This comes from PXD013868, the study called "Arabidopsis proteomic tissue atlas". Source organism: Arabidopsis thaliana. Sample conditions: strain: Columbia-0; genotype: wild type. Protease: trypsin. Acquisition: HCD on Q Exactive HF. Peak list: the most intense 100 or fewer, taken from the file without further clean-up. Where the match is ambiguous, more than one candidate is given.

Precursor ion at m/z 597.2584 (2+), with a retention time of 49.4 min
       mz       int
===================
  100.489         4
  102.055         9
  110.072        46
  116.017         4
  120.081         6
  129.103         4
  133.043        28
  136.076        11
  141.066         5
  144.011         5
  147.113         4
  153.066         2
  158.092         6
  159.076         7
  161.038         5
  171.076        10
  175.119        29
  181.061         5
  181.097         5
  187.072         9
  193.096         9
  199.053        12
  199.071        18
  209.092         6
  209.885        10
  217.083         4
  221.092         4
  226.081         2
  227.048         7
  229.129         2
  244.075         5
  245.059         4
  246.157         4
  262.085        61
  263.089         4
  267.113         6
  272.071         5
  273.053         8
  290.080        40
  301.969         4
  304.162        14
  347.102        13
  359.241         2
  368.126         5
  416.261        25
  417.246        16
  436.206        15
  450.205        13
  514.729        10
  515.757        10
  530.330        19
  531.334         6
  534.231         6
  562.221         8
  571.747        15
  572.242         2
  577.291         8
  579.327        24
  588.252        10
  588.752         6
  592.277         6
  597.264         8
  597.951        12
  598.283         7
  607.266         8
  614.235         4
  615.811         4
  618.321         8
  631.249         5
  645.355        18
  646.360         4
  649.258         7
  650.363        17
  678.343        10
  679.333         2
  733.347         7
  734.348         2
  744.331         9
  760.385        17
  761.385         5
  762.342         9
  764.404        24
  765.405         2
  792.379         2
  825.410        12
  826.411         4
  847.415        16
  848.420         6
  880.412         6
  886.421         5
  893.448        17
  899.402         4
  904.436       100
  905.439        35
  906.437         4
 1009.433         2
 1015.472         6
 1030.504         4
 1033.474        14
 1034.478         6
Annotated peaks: 175.119 y1 +R, 304.162 y2 +E, 417.246 y3 +L, 530.330 y4 +L, 645.355 y5 +D, 760.385 y6 +D, 847.415 y7 +S, 904.436 y8 +G, 1033.474 y9 +E, 290.080 b2 +C[+57.0215]E, 347.102 b3 +G, 158.092 y1-NH3, 886.421 y8-H2O, 1015.472 y9-H2O, 272.071 b2-H2O, 133.043 a1, 262.085 a2, 588.252 parent-H2O 2+, 159.076 internal EG-CO, 187.072 internal EG, 102.055 E immonium, 263.089 a2 M+1, 531.334 y4 M+1, 588.752 parent-H2O 2+ M+1, 646.360 y5 M+1, 761.385 y6 M+1, 848.420 y7 M+1, 905.439 y8 M+1, 906.437 y8 M+2, 1034.478 y9 M+1
Leading candidate: C[+57.0215]EGSDDLLER (very strong)
Precursor mass error: -0.6 ppm
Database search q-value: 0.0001
Order taken from the database: none